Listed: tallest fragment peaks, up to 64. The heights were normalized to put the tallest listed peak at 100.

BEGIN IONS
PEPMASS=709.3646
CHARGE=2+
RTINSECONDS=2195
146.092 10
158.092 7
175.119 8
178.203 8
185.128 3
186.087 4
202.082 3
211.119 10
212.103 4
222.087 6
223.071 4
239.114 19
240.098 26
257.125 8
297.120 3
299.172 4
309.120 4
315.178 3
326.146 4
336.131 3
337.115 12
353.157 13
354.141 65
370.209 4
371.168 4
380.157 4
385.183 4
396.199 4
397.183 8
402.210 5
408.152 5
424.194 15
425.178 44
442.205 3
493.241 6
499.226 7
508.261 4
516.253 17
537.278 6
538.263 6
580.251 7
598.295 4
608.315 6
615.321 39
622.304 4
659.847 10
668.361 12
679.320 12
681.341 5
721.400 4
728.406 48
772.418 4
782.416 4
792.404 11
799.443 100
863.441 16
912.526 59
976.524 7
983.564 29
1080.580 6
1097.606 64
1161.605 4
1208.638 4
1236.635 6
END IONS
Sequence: QQNALAIVNSGM(ox)R
Probability correct: 0.99
Other candidates: -
Molecular formula: C57H100N20O20S
Monoisotopic mass: 1416.7143 Da
Mass error: +0.2 ppm
Share of listed intensity explained: 79%
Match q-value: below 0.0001
Fragment matches: 175.119: y(1); 580.251: y(5); 679.320: y(6); 792.404: y(7); 863.441: y(8); 976.524: y(9); 1161.605: y(11); 257.125: b(2); 371.168: b(3); 442.205: b(4); 158.092: y(1)-NH3; 315.178: y(3)-CH4SO; 402.210: y(4)-CH4SO; 516.253: y(5)-CH4SO; 615.321: y(6)-CH4SO; 728.406: y(7)-CH4SO; 799.443: y(8)-CH4SO; 912.526: y(9)-CH4SO; 983.564: y(10)-CH4SO; 1097.606: y(11)-CH4SO; 239.114: b(2)-H2O; 240.098: b(2)-NH3; 353.157: b(3)-H2O; 354.141: b(3)-NH3; 424.194: b(4)-H2O; 425.178: b(4)-NH3; 537.278: b(5)-H2O; 538.263: b(5)-NH3; 608.315: b(6)-H2O; 721.400: b(7)-H2O; 299.172: int NAL; 370.209: int NALA

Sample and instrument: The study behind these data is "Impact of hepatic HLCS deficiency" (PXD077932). Derived from Mus musculus. Experimental condition: run type: fraction series; material: liver; genotype: Hlcs floxed; time: 24 h fasted; tmt mix: eGFP-injected control and iCre-injected Hlcs liver knockout; fraction: 3. Cleaved with trypsin. Acquisition: HCD on Orbitrap Fusion Lumos.